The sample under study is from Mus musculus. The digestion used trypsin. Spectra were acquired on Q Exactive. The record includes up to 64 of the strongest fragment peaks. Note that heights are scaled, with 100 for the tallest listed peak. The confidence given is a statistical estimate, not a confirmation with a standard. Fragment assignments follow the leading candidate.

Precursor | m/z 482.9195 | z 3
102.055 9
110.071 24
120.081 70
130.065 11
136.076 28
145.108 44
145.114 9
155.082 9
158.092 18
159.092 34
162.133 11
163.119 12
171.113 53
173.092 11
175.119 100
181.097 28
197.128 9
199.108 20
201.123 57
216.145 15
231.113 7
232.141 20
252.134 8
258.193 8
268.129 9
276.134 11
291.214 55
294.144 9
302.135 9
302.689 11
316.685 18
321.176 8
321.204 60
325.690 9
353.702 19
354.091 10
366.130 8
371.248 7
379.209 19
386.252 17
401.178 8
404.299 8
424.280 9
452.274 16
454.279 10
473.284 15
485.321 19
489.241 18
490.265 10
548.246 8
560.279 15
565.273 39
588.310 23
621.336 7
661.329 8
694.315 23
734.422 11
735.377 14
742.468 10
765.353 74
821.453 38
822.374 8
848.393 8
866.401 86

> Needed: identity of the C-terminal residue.
Arginine, i.e. R.

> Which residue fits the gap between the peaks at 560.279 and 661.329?
Gap: 101.050 | Match: threonine (T) | Residue mass: 101.048

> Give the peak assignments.
mz,ion
175.119,y1
145.108,whole tag
159.092,imm(W)
485.321,b3
489.241,y4
158.092,y1-NH3
386.252,b2
560.279,y5
102.055,imm(E)
258.193,b1
661.329,y6

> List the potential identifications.
[iTRAQ4plex]-LQVWDTAGQER
Probability correct: 0.99

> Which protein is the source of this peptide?
Ras-related protein Rab-13 (Rab13, Q9DD03), residues 59 to 69.